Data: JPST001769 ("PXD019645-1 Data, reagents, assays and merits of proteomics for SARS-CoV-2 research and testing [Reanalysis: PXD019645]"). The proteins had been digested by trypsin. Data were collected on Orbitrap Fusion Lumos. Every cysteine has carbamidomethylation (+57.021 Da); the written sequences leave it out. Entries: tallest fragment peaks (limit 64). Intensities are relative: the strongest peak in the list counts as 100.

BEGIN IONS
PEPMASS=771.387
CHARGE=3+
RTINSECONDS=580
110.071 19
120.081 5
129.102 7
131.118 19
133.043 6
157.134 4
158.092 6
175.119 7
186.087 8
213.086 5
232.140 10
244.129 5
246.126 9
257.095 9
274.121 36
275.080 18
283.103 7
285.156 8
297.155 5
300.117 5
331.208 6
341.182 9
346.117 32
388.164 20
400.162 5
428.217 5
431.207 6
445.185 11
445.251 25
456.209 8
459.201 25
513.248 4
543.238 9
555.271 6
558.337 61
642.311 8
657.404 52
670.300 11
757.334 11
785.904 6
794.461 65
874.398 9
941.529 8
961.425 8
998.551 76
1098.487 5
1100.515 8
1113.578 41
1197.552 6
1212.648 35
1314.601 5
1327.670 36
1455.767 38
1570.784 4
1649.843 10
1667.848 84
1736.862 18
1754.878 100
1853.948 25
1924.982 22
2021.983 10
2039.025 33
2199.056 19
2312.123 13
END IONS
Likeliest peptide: ICNAVSPDKDVDGFHVINVGR, confident, 99%
Monoisotopic mass: 2311.1379 Da | Precursor neutral mass: 2311.139 Da
Peak labels: 110.071 (H immonium), 120.081 (F immonium), 133.043 (C(cam) immonium), 158.092 (y(1)-NH3), 175.119 (y(1)), 186.087 (internal NA), 213.086 (internal PD), 232.140 (y(2)), 244.129 (internal DK), 246.126 (a(2)), 274.121 (b(2)), 275.080 (internal CN), 285.156 (internal NAV), 300.117 (internal SPD), 331.208 (y(3)), 341.182 (internal PDK), 346.117 (internal CNA), 388.164 (b(3)), 431.207 (a(4)), 445.185 (internal CNAV), 445.251 (y(4)), 456.209 (internal PDKD), 459.201 (b(4)), 558.337 (y(5)), 657.404 (y(6)), 670.300 (internal PDKDVD), 785.904 (y(14)^2), 794.461 (y(7)), 941.529 (y(8)), 998.551 (y(9)), 1113.578 (y(10)), 1212.648 (y(11)), 1314.601 (b(12)), 1327.670 (y(12)), 1455.767 (y(13)), 1570.784 (y(14)), 1649.843 (y(15)-H2O), 1667.848 (y(15)), 1736.862 (y(16)-H2O), 1754.878 (y(16)), 1853.948 (y(17)), 1924.982 (y(18)), 2021.983 (y(19)-NH3), 2039.025 (y(19)), 2199.056 (y(20))